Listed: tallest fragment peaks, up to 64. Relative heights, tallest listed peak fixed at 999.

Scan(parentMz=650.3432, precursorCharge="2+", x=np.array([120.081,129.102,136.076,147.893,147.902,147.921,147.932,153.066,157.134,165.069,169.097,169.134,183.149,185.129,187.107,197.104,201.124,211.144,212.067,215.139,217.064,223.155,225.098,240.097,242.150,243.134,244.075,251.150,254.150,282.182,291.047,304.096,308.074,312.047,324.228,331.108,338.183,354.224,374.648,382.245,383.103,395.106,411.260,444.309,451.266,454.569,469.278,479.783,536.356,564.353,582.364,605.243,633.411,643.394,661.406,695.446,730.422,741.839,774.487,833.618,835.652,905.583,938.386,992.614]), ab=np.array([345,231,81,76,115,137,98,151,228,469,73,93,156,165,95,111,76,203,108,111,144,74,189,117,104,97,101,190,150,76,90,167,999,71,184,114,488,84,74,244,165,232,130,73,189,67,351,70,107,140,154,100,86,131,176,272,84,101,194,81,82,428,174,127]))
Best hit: M(ox)C(cam)SPILISHLL
Assignment confidence: 99%
PTMs: oxidation on M1 and carbamidomethylation on C2; Elemental formula: C57H98N14O16S2; Monoisotopic mass: 1298.6727 Da; Error: -0.6 ppm; Intensity explained: 42%; Bond coverage: 6 of 10; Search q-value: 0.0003; Organism: Caenorhabditis elegans; Observed mass: 1298.672 Da; Residues the ladder does not order: M1-C2, P4-I5, H9-L11
Fragment assignments: 244.075 -> b2-CH4SO, 308.074 -> b2, 324.228 -> int PIL, 331.108 -> b3-CH4SO, 338.183 -> int ISH, 382.245 -> y3, 395.106 -> b3, 411.260 -> int SPIL, 451.266 -> y4-H2O, 469.278 -> y4, 564.353 -> y5-H2O, 582.364 -> y5, 605.243 -> b5, 661.406 -> int PILISH, 695.446 -> y6, 905.583 -> y8, 992.614 -> y9

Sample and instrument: The sample material stems from Caenorhabditis elegans. Meiotic nuclei isolated from young adults; anti-HA immunoprecipitation of SYP-4::HA, SDS-PAGE, in-gel trypsin or chymotrypsin digestion; nanoLC C18 (HSS T3) coupled to Orbitrap Fusion Lumos, positive mode, data-dependent MS/MS; Mascot search with phospho (STY). Proteins were proteolysed with chymotrypsin.